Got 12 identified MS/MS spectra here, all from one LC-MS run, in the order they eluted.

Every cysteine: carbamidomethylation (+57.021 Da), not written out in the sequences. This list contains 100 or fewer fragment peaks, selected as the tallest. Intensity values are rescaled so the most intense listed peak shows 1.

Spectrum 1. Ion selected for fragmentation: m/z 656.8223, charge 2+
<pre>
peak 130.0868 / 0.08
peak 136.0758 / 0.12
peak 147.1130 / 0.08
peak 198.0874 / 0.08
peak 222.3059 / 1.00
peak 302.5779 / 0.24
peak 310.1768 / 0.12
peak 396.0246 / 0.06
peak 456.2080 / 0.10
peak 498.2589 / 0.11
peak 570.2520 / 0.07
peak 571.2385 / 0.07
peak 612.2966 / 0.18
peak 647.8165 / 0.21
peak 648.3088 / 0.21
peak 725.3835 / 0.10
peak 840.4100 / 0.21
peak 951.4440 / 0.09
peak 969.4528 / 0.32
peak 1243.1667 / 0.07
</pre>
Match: QSKEDINSTYK [0.99]
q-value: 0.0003 | Observed mass: 1311.630 Da
Marked peaks: 147.1130: y1 | 310.1768: y2 | 498.2589: y4 | 612.2966: y5 | 725.3835: y6 | 840.4100: y7 | 969.4528: y8 | 130.0868: y1-NH3 | 951.4440: y8-H2O | 198.0874: b2-H2O | 456.2080: b4-NH3 | 570.2520: b5-H2O | 571.2385: b5-NH3 | 647.8165: prec-H2O(2+) | 648.3088: prec-NH3(2+) | 136.0758: Imm-Y

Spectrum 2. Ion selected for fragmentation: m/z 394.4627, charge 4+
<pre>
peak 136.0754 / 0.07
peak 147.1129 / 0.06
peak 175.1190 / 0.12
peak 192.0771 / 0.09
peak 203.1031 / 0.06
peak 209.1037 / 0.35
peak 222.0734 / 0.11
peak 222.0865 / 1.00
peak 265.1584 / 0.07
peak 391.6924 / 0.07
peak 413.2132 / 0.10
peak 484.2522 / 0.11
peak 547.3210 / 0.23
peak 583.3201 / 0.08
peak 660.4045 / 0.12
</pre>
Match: AHSDKSGVPLVAHEK [0.90]
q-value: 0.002 | Taxon: Cajanus cajan | Observed mass: 1573.822 Da
Marked peaks: 147.1129: y1 | 413.2132: y3 | 484.2522: y4 | 583.3201: y5 | 265.1584: y7(3+) | 209.1037: b2 | 391.6924: b8(2+)

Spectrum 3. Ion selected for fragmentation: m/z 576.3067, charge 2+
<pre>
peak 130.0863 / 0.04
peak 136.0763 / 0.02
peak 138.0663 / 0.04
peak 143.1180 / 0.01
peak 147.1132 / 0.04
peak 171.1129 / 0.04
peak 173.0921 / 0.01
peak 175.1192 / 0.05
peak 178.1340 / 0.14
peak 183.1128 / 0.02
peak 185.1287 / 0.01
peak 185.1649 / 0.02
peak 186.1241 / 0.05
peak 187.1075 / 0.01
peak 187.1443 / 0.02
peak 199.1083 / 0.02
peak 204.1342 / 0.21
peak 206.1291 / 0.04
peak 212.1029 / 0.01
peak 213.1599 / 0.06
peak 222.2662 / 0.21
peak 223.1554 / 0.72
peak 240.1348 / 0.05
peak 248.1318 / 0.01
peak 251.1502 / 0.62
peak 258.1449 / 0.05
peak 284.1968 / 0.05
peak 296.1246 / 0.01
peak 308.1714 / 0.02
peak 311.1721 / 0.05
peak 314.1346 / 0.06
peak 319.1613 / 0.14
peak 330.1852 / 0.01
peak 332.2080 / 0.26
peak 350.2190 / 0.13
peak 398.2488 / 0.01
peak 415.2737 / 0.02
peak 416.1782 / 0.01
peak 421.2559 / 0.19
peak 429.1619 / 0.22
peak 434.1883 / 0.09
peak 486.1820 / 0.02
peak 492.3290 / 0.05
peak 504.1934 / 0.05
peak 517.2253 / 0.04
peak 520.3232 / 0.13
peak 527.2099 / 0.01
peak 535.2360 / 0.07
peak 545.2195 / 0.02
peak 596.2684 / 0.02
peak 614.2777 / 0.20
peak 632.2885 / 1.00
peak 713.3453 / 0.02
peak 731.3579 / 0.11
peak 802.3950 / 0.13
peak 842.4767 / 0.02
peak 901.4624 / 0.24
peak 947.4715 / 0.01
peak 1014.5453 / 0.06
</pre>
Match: HLVAVPTDDGK [0.99]
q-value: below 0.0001 | Taxon: Cajanus cajan | Observed mass: 1150.599 Da
Marked peaks: 147.1132: y1 | 204.1342: y2 | 319.1613: y3 | 434.1883: y4 | 535.2360: y5 | 632.2885: y6 | 731.3579: y7 | 802.3950: y8 | 901.4624: y9 | 1014.5453: y10 | 251.1502: b2 | 350.2190: b3 | 421.2559: b4 | 520.3232: b5 | 130.0863: y1-NH3 | 186.1241: y2-H2O | 187.1075: y2-NH3 | 416.1782: y4-H2O | 517.2253: y5-H2O | 614.2777: y6-H2O | 713.3453: y7-H2O | 332.2080: b3-H2O | 223.1554: a2 | 492.3290: a5 | 143.1180: internal VA-CO | 171.1129: internal VA | 185.1649: internal LV-CO | 199.1083: internal PT | 213.1599: internal LV | 284.1968: internal LVA | 296.1246: internal PTD-H2O | 314.1346: internal PTD | 429.1619: internal PTDD | 486.1820: internal PTDDG

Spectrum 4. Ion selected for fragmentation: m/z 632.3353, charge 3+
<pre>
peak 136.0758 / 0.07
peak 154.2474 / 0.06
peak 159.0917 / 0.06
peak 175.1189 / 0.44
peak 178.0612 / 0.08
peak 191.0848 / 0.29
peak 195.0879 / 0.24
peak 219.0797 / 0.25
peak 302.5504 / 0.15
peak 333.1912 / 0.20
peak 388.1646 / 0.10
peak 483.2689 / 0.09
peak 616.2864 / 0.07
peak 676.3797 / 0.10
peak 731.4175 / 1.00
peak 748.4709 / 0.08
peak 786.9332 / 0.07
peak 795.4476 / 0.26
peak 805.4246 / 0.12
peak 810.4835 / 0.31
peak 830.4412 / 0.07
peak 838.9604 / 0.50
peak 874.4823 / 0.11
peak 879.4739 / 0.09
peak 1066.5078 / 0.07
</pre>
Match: M(ox)ASQPVNNARPPTVQIR [0.90]
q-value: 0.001 | Taxon: Cajanus cajan | Observed mass: 1893.984 Da
Marked peaks: 175.1189: y1 | 810.4835: y7 | 731.4175: y13(2+) | 795.4476: y14(2+) | 838.9604: y15(2+) | 874.4823: y16(2+) | 219.0797: b2 | 786.9332: y14-NH3(2+) | 191.0848: a2

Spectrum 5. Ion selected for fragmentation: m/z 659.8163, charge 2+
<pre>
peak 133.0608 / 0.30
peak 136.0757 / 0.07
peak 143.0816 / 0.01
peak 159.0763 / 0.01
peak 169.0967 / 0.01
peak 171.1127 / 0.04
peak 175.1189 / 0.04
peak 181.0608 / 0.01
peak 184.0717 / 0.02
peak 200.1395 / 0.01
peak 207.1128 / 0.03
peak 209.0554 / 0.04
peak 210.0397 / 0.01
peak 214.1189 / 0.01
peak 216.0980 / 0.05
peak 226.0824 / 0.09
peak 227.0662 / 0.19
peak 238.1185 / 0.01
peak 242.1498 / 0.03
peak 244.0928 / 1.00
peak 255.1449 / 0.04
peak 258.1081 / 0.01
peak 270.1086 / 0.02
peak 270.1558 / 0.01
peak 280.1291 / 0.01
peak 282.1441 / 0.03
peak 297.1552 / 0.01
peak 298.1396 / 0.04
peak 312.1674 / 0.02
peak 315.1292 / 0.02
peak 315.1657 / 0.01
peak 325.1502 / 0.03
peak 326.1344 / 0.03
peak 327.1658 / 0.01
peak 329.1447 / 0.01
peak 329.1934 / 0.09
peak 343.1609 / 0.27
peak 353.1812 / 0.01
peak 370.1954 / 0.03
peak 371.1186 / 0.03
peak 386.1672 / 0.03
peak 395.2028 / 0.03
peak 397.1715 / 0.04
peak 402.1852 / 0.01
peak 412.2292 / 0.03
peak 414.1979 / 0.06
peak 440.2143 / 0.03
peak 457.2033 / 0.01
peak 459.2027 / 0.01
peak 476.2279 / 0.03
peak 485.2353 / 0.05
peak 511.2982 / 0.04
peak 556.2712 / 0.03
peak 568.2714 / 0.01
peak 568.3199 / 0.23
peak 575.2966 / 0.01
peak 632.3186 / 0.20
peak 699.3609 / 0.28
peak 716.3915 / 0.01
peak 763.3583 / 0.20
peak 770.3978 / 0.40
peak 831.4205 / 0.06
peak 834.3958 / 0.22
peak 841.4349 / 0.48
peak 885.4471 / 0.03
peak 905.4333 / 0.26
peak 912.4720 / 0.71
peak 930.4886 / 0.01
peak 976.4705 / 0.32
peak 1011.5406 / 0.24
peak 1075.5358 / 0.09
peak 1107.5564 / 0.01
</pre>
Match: DQVAAAMGVM(ox)GPR [0.99]
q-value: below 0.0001 | Taxon: Cajanus cajan | Observed mass: 1317.618 Da
Marked peaks: 175.1189: y1 | 329.1934: y3 | 476.2279: y4 | 575.2966: y5 | 632.3186: y6 | 763.3583: y7 | 834.3958: y8 | 905.4333: y9 | 976.4705: y10 | 1075.5358: y11 | 244.0928: b2 | 343.1609: b3 | 414.1979: b4 | 485.2353: b5 | 556.2712: b6 | 255.1449: y2-NH3 | 312.1674: y3-NH3 | 412.2292: y4-CH4SO | 459.2027: y4-NH3 | 511.2982: y5-CH4SO | 568.3199: y6-CH4SO | 699.3609: y7-CH4SO | 770.3978: y8-CH4SO | 841.4349: y9-CH4SO | 912.4720: y10-CH4SO | 1011.5406: y11-CH4SO | 226.0824: b2-H2O | 227.0662: b2-NH3 | 325.1502: b3-H2O | 326.1344: b3-NH3 | 397.1715: b4-NH3 | 216.0980: a2 | 315.1657: a3 | 143.0816: internal AA | 171.1127: internal VA | 214.1189: internal AAA | 242.1498: internal VAA

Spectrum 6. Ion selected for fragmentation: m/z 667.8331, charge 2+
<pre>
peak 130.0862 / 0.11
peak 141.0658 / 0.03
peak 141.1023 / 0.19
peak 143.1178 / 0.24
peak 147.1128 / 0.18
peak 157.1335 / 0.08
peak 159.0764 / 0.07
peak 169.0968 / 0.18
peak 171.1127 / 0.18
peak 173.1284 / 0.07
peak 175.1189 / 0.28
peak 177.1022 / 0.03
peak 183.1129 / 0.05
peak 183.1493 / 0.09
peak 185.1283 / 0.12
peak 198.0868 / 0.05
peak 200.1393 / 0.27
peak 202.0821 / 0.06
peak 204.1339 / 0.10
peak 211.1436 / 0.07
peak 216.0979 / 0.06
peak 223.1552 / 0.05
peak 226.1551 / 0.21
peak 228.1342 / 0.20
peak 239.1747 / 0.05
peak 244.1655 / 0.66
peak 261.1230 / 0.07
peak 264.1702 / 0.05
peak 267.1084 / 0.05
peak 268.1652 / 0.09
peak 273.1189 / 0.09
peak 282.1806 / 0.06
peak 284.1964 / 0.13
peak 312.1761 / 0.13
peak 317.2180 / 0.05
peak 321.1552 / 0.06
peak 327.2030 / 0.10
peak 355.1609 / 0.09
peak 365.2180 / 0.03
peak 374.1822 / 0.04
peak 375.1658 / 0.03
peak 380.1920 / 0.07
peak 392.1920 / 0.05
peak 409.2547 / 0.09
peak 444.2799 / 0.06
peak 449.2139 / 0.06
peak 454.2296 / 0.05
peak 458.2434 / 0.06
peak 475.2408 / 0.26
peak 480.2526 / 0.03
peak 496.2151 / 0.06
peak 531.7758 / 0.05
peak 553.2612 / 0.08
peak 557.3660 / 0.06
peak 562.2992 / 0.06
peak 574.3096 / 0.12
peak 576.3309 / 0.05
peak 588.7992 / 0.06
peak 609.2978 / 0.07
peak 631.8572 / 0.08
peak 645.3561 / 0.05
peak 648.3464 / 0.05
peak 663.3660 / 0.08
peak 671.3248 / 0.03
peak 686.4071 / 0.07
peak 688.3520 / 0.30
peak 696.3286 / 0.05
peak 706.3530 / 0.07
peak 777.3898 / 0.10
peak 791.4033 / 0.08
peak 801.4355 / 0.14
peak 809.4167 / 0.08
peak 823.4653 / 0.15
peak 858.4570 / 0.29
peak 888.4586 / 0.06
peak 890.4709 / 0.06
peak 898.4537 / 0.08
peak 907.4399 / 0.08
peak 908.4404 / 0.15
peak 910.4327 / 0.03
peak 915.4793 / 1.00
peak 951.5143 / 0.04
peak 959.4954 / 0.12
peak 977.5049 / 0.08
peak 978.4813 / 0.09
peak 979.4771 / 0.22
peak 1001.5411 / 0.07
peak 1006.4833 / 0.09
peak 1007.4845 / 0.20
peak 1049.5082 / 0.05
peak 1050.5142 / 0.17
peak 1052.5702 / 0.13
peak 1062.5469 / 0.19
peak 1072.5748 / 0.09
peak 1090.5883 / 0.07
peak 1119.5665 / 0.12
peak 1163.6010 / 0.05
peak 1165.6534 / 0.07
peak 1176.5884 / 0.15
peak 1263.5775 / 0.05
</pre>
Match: ASGGFGGLNVYHR [0.99]
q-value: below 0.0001 | Taxon: Cajanus cajan | Observed mass: 1333.652 Da
Marked peaks: 175.1189: y1 | 312.1761: y2 | 475.2408: y3 | 574.3096: y4 | 688.3520: y5 | 801.4355: y6 | 858.4570: y7 | 915.4793: y8 | 458.2434: y8(2+) | 1062.5469: y9 | 531.7758: y9(2+) | 1119.5665: y10 | 1176.5884: y11 | 588.7992: y11(2+) | 159.0764: b2 | 216.0979: b3 | 273.1189: b4 | 671.3248: y5-NH3 | 898.4537: y8-NH3 | 141.0658: b2-H2O | 198.0868: b3-H2O | 202.0821: internal SGG | 228.1342: internal GGL | 327.2030: internal LNV
Likely also present: APLTQHEISLPK (2+, m/z 667.38): 147.1128: y1 | 169.0968: b2 | 244.1655: y2 | 282.1806: b3 | 444.2799: y4 | 557.3660: y5 | 648.3464: b6 | 686.4071: y6 | 777.3898: b7 | 823.4653: y7 | 890.4709: b8 | 977.5049: b9 | 1052.5702: y9 | 1090.5883: b10 | 1165.6534: y10

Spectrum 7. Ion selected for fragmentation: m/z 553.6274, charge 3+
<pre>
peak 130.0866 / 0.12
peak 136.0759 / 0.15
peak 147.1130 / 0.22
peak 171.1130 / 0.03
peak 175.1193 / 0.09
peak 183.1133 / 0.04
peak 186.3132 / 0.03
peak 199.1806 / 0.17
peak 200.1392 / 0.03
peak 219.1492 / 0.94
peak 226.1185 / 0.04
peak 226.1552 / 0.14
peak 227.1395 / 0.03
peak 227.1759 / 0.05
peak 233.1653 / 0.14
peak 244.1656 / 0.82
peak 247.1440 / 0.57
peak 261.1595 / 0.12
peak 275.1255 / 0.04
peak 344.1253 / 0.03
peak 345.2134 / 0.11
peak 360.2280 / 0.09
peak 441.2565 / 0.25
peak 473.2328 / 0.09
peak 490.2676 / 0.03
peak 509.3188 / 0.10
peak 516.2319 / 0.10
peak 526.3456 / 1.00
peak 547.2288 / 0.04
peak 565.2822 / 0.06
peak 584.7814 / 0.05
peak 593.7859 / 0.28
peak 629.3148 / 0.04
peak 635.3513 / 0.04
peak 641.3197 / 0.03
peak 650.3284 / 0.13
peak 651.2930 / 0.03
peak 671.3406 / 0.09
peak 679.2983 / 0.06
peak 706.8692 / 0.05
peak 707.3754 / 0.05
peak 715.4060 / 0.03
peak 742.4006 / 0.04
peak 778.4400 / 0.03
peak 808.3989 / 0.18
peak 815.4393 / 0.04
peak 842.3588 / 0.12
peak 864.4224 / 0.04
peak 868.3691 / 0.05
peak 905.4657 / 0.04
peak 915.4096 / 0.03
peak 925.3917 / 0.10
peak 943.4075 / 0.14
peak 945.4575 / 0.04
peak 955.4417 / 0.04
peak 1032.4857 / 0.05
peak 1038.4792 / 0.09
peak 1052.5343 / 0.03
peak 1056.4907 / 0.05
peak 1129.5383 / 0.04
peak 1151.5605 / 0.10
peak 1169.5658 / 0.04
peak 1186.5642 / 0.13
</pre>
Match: VFLLGPSHHYYTPK [0.99]
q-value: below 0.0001 | Taxon: Cajanus cajan | Observed mass: 1657.860 Da
Marked peaks: 147.1130: y1 | 244.1656: y2 | 345.2134: y3 | 671.3406: y5 | 808.3989: y6 | 945.4575: y7 | 473.2328: y7(2+) | 1032.4857: y8 | 1129.5383: y9 | 1186.5642: y10 | 593.7859: y10(2+) | 650.3284: y11(2+) | 706.8692: y12(2+) | 247.1440: b2 | 360.2280: b3 | 130.0866: y1-NH3 | 226.1552: y2-H2O | 227.1395: y2-NH3 | 490.2676: y4-H2O | 584.7814: y10-H2O(2+) | 641.3197: y11-H2O(2+) | 219.1492: a2 | 171.1130: internal LG | 199.1806: internal LL-CO | 227.1759: internal LL | 233.1653: internal FL-CO | 261.1595: internal FL | 275.1255: internal HH | 136.0759: Imm-Y | 707.3754: y12(2+) isotope

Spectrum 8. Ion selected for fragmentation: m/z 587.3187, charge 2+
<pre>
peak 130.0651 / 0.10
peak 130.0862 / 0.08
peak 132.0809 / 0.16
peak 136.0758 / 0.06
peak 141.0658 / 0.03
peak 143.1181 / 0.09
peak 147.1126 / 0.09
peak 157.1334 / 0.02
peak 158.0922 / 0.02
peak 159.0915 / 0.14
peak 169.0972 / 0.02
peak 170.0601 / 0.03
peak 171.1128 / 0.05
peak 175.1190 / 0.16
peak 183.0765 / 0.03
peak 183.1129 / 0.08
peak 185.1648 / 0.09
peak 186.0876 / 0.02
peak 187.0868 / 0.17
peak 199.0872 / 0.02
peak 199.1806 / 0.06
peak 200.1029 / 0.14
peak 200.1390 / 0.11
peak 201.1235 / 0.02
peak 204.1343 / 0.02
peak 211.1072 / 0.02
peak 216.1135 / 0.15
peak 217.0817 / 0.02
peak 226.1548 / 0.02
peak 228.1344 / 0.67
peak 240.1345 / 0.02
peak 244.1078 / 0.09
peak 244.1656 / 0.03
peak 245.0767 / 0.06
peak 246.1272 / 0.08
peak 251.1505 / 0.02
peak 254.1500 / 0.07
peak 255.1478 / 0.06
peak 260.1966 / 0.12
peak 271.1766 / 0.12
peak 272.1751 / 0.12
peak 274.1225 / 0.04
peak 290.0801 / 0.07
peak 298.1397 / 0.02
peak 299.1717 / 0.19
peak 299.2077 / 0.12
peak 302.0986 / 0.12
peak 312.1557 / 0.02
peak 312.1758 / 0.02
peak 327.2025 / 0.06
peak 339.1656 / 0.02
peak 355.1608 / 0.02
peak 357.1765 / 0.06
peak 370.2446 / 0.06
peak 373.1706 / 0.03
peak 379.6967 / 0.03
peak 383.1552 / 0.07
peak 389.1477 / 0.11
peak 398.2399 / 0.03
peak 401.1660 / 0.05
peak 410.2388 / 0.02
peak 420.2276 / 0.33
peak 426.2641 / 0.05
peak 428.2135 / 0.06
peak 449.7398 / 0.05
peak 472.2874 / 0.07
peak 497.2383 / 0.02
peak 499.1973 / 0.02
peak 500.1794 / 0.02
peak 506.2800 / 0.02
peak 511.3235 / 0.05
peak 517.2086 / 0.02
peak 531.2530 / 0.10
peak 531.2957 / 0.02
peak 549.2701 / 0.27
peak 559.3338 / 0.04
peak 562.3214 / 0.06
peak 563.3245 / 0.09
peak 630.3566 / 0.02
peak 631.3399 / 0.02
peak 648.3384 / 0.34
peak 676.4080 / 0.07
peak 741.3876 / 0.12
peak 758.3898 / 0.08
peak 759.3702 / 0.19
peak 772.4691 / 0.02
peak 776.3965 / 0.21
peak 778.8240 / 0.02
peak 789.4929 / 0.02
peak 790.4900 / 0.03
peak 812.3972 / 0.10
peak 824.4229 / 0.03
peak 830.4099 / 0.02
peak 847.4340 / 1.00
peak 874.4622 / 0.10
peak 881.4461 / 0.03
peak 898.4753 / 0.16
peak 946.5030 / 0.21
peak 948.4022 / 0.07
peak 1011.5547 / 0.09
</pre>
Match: GGLVAQVECLK [0.99]
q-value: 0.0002 | Taxon: Cajanus cajan | Observed mass: 1172.623 Da
Marked peaks: 147.1126: y1 | 260.1966: y2 | 420.2276: y3 | 549.2701: y4 | 648.3384: y5 | 776.3965: y6 | 847.4340: y7 | 946.5030: y8 | 228.1344: b3 | 327.2025: b4 | 398.2399: b5 | 130.0862: y1-NH3 | 758.3898: y6-H2O | 759.3702: y6-NH3 | 379.6967: y6-H2O(2+) | 830.4099: y7-NH3 | 200.1390: a3 | 299.2077: a4 | 370.2446: a5 | 143.1181: internal GL-CO | 171.1128: internal GL | 200.1029: internal AQ | 246.1272: internal CL-CO | 274.1225: internal CL | 290.0801: internal EC | 299.1717: internal VAQ | 339.1656: internal QVE-H2O | 357.1765: internal QVE | 389.1477: internal VEC | 428.2135: internal AQVE | 517.2086: internal QVEC

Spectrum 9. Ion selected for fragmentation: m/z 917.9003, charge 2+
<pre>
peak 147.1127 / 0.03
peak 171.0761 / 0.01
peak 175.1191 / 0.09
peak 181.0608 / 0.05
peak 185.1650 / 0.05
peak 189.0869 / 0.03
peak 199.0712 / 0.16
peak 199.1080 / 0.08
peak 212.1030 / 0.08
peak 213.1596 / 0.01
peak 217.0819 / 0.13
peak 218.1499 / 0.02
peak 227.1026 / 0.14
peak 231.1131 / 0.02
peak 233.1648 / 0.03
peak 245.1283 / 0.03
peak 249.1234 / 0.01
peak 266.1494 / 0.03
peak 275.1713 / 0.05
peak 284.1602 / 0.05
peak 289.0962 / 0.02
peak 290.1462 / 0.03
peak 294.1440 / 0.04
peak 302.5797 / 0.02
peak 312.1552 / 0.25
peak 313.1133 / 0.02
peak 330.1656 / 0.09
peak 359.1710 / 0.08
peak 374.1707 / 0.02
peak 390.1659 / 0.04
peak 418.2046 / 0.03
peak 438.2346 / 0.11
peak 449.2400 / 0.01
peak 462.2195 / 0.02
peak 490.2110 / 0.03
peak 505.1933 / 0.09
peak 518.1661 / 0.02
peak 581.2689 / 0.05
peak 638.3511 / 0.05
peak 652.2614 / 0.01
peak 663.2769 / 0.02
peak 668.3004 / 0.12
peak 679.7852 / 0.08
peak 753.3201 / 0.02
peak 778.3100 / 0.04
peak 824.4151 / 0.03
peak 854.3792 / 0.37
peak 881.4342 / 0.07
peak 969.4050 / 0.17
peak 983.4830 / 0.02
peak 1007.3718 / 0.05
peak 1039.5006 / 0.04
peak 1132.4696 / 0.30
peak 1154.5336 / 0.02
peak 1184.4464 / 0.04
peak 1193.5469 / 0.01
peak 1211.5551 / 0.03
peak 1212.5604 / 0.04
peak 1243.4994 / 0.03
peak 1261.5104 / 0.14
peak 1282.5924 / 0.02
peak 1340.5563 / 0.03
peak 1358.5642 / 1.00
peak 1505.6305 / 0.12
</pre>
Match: ESIFPEYDWSYQDR [0.99]
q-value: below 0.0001 | Taxon: Cajanus cajan | Observed mass: 1833.786 Da
Marked peaks: 175.1191: y1 | 290.1462: y2 | 418.2046: y3 | 581.2689: y4 | 668.3004: y5 | 854.3792: y6 | 969.4050: y7 | 1132.4696: y8 | 1261.5104: y9 | 1358.5642: y10 | 679.7852: y10(2+) | 1505.6305: y11 | 753.3201: y11(2+) | 217.0819: b2 | 330.1656: b3 | 1243.4994: y9-H2O | 1340.5563: y10-H2O | 199.0712: b2-H2O | 312.1552: b3-H2O | 189.0869: a2 | 199.1080: internal PE-CO | 227.1026: internal PE | 245.1283: internal FP | 374.1707: internal FPE | 390.1659: internal PEY | 505.1933: internal PEYD

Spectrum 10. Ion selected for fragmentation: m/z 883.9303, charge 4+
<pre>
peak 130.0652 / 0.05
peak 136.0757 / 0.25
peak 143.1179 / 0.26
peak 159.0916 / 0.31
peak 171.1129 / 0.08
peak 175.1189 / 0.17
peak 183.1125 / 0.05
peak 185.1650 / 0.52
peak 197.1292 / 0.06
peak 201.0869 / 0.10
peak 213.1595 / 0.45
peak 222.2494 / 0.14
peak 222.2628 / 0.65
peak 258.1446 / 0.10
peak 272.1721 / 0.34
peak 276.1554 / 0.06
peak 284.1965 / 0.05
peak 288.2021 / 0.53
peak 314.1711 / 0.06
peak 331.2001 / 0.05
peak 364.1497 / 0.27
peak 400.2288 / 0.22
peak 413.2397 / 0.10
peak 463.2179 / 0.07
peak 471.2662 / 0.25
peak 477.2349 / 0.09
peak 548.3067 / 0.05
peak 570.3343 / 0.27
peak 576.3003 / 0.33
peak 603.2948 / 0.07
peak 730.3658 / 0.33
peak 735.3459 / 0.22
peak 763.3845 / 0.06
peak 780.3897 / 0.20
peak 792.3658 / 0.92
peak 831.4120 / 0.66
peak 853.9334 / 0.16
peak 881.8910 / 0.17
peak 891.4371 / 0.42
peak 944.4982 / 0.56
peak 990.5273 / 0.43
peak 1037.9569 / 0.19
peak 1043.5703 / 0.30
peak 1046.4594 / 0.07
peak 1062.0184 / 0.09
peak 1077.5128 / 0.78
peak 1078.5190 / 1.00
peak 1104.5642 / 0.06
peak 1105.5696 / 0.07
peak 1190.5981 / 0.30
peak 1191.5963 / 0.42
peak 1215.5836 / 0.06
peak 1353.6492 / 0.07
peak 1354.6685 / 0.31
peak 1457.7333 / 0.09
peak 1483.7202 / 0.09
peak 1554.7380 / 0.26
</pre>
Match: VIEGKVDQSDGSFLDDEQINGGWVLTCVAQPR [0.90]
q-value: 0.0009 | Taxon: Cajanus cajan | Observed mass: 3531.692 Da
Marked peaks: 175.1189: y1 | 272.1721: y2 | 400.2288: y3 | 471.2662: y4 | 570.3343: y5 | 730.3658: y6 | 831.4120: y7 | 944.4982: y8 | 1043.5703: y9 | 1457.7333: y13 | 213.1595: b2 | 1215.5836: b12 | 1077.5128: y19-NH3(2+) | 185.1650: a2 | 463.2179: internal SFLD | 159.0916: Imm-W

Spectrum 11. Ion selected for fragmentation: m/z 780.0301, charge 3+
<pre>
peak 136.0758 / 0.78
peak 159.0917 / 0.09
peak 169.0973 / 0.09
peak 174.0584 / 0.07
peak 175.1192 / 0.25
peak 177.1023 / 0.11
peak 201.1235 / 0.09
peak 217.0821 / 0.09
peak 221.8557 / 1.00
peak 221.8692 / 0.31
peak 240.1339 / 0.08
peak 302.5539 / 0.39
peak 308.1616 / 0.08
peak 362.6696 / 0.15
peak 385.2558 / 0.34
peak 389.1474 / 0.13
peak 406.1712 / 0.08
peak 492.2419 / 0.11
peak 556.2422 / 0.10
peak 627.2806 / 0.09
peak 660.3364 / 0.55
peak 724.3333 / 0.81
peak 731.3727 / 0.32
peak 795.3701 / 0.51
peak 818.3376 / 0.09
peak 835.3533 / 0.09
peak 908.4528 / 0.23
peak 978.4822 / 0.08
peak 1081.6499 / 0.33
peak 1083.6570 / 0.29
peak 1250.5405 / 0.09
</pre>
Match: QYNLDNSIDGFYIAPAFM(ox)DK [0.90]
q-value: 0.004 | Taxon: Cajanus cajan | Observed mass: 2337.068 Da
Marked peaks: 556.2422: y4 | 627.2806: y5 | 724.3333: y6 | 362.6696: y6(2+) | 795.3701: y7 | 908.4528: y8 | 406.1712: b3 | 835.3533: b7 | 492.2419: y4-CH4SO | 660.3364: y6-CH4SO | 731.3727: y7-CH4SO | 389.1474: b3-NH3 | 818.3376: b7-NH3 | 1250.5405: b11-NH3 | 169.0973: internal AP | 201.1235: internal SI | 240.1339: internal APA | 136.0758: Imm-Y

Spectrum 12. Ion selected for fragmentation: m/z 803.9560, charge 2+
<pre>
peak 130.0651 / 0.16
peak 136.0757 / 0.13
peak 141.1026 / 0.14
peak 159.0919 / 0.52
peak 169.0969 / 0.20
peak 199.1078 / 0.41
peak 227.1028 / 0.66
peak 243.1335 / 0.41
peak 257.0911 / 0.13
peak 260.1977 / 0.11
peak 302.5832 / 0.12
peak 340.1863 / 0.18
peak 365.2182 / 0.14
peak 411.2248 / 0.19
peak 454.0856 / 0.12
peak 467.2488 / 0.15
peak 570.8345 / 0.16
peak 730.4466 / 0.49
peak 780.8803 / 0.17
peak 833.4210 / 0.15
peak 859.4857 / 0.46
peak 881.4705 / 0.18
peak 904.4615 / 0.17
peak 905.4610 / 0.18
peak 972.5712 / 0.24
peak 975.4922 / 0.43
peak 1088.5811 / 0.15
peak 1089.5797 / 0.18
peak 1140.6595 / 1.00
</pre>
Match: (pyro)-QILEPAIEGTVNVLK [0.90]
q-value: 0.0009 | Taxon: Cajanus cajan | Observed mass: 1605.897 Da
Marked peaks: 260.1977: y2 | 730.4466: y7 | 859.4857: y8 | 972.5712: y9 | 1140.6595: y11 | 570.8345: y11(2+) | 467.2488: b4 | 340.1863: internal LEP | 411.2248: internal LEPA

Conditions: Organism: Cajanus cajan. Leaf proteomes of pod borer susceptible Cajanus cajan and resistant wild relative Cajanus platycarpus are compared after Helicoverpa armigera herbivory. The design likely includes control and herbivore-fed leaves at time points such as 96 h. Conditions of this sample: material: leaf. Digestion protease: trypsin. Run on Q Exactive HF.